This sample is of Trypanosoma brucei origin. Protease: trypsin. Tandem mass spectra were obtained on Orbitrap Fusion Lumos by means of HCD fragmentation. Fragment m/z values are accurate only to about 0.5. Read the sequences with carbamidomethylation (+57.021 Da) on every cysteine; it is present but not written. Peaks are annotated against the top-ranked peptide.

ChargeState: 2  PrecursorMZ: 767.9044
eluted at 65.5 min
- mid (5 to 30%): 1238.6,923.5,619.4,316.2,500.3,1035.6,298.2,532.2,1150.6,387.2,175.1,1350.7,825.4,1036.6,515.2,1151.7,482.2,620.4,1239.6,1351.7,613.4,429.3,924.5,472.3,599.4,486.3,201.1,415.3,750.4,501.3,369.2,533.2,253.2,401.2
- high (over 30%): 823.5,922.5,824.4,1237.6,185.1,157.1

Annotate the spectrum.
175.1 (y1 +R) | 532.2 (y4 +PME) | 619.4 (y5 +S) | 823.5 (y7 +GF) | 922.5 (y8 +V) | 1035.6 (y9 +L) | 1150.6 (y10 +D) | 1237.6 (y11 +S) | 1350.7 (y12 +I) | 185.1 (b2 +AI) | 298.2 (b3 +I) | 500.3 (b5 +SD) | 613.4 (b6 +L) | 515.2 (y4-NH3) | 482.2 (b5-H2O) | 472.3 (a5) | 157.1 (a2 or y1-H2O) | 501.3 (b5 M+1) | 533.2 (y4 M+1) | 620.4 (y5 M+1) | 824.4 (y7 M+1) | 923.5 (y8 M+1) | 1036.6 (y9 M+1) | 1151.7 (y10 M+1) | 1238.6 (y11 M+1) | 1351.7 (y12 M+1)

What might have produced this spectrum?
1) AIISDLVGFSPMER | confident, 99%

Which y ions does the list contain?
y1, y4, y5, y7, y8, y9, y10, y11 and y12.

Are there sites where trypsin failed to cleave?
Missed sites: 0.

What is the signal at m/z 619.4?
m/z 619.4 = y5; the last 5 residues (SPMER), charge 1+.